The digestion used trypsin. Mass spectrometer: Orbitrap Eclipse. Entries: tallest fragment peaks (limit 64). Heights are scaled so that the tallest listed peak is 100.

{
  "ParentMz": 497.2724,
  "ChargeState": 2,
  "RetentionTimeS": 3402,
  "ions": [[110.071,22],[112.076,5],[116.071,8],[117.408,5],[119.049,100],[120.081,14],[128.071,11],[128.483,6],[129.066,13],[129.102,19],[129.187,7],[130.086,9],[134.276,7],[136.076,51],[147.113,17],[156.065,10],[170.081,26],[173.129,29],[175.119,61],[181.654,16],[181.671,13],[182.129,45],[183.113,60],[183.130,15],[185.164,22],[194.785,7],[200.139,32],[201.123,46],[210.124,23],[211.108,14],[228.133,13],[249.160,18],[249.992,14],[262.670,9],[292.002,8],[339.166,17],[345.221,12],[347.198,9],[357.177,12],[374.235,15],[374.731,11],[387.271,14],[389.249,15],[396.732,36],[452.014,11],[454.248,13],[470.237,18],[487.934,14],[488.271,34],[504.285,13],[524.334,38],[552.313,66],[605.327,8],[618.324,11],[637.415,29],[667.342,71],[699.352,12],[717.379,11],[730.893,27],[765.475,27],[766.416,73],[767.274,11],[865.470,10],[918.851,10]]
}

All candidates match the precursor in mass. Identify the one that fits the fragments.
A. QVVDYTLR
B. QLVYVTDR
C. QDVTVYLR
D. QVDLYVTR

A fits best.

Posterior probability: 0.99
Peaks accounted for: {"175.12": "y_1", "389.25": "y_3", "552.31": "y_4", "667.34": "y_5", "766.42": "y_6", "865.47": "y_7", "228.13": "b_2", "210.12": "b_2-H2O", "211.11": "b_2-NH3", "200.14": "a_2", "488.27": "precursor-H2O++", "136.08": "immonium Y"}